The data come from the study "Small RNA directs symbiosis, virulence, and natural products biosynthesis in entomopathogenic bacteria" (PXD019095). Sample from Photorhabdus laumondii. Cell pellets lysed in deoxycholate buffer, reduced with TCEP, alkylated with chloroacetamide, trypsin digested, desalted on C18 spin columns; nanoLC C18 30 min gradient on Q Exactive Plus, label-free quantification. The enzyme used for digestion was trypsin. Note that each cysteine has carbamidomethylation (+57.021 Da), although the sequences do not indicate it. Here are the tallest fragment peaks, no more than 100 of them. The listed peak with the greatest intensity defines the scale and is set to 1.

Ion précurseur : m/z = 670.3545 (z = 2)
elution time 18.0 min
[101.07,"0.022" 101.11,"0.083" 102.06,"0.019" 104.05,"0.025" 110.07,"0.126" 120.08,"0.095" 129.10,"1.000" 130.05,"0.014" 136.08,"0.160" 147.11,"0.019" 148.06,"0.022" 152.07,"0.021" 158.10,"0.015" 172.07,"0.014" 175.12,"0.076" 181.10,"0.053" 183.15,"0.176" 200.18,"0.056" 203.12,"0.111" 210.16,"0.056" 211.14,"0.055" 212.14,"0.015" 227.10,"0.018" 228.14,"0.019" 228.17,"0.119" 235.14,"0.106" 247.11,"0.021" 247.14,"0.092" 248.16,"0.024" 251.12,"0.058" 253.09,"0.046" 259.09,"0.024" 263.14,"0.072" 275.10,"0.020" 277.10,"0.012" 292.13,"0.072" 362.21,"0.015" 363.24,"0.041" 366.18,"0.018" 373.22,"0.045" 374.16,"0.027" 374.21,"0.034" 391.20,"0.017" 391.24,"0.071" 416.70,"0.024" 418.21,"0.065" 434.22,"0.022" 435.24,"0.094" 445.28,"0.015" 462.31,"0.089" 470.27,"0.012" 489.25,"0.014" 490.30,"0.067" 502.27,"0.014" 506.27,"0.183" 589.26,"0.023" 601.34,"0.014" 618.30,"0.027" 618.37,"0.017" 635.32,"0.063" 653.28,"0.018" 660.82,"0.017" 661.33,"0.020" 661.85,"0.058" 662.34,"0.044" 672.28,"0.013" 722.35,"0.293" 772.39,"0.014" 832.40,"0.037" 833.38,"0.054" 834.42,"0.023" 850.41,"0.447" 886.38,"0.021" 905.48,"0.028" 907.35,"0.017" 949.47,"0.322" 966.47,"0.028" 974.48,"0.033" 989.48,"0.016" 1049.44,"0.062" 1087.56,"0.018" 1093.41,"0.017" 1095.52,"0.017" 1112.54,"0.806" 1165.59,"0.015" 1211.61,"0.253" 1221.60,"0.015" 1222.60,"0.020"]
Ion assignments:
175.12	y1 +R
435.24	y3 +PY
506.27	y4 +A
635.32	y5 +E
722.35	y6 +S
850.41	y7 +Q
949.47	y8 +V
1112.54	y9 +Y
1211.61	y10 +V
228.17	b2 +KV
391.24	b3 +Y
490.30	b4 +V
905.48	b8
1165.59	b10 +PY
418.21	y3-NH3
489.25	y4-NH3
832.40	y7-H2O
833.38	y7-NH3
416.70	y7-H2O++
1095.52	y9-NH3
210.16	b2-H2O
211.14	b2-NH3
373.22	b3-H2O
374.21	b3-NH3
601.34	b5-NH3
101.11	a1
200.18	a2
363.24	a3
462.31	a4
228.14	int(VQ)
235.14	int(VY-CO)
263.14	int(VY)
362.21	int(VYV)
391.20	int(YVQ)
101.07	Imm-Q
102.06	Imm-E
136.08	Imm-Y
ID: KVYVQSEAPYR
P(correct): 0.99
Not ruled out: none found
Elemental formula: C61H94N16O18
Monoisotopic mass: 1338.6932 Da
Precursor mass error: +0.9 ppm
Share of listed intensity explained: 59%
Cleavages seen: 9 of 10
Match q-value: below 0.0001
Protein: Efflux pump membrane transporter (GPY51_11160, A0A6L9JKQ3)
Position in protein: 769-779
Neutral mass: 1338.694 Da
Stretches of unproven order: P9-Y10